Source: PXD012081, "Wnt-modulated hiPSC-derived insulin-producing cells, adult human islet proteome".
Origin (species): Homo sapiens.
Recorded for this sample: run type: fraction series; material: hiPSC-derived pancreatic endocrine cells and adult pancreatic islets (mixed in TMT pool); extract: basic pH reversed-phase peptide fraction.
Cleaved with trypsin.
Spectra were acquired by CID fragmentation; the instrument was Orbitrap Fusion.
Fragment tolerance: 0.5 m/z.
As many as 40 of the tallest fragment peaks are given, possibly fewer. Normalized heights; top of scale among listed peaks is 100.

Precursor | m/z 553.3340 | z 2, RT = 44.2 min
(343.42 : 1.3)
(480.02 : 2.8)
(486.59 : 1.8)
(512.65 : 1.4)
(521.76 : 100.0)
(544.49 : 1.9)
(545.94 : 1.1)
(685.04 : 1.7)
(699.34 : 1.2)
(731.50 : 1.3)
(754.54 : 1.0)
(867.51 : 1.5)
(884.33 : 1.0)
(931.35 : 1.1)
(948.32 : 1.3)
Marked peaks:
b4 731.50
Potential peptides:
- [TMT6plex]-LM[Oxidation]LQSLR: 55%
- [TMT6plex]-LM[Oxidation]IQSLR: 35%
Precursor neutral mass: 1104.653 Da